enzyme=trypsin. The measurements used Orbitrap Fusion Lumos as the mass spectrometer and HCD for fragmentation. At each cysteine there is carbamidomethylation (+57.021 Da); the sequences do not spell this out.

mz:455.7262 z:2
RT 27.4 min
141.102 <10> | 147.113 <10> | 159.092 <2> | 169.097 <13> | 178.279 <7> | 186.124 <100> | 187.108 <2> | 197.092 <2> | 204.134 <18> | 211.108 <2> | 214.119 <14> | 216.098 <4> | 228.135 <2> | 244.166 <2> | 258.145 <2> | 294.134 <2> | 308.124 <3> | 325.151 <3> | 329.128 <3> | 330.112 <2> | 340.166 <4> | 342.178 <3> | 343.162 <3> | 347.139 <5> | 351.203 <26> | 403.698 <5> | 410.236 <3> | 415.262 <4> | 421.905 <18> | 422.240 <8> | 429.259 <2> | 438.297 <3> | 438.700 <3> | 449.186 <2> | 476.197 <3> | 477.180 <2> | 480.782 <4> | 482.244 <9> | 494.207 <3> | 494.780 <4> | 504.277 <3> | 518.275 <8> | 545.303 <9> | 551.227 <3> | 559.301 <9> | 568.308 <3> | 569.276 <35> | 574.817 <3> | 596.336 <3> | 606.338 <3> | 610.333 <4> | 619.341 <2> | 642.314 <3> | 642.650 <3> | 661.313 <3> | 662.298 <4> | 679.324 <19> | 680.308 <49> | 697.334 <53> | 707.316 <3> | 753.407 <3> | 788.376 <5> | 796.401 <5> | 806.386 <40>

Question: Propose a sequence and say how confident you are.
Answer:
#1 NVQSMFGK | high, 99%

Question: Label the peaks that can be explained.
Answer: a2 = 186.124, y6 = 697.334, y6-NH3 = 680.308, y5 = 569.276, y3 = 351.203, y6-H2O = 679.324, y2 = 204.134, b2 = 214.119, y1 = 147.113, y4 = 482.244, y7 = 796.401, internal QSM = 347.139, y6-H2O 2+ = 340.166, internal QS = 216.098, internal QSM-H2O = 329.128, b3 = 342.178, b3-NH3 = 325.151, internal QSMF = 494.207, b6 = 707.316, internal VQ = 228.135, b2-NH3 = 197.092, y2-NH3 = 187.108

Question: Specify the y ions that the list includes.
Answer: y1, y2, y3, y4, y5, y6 and y7.

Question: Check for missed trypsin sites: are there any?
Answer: No missed sites.

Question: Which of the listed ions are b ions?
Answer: b2, b3 and b6.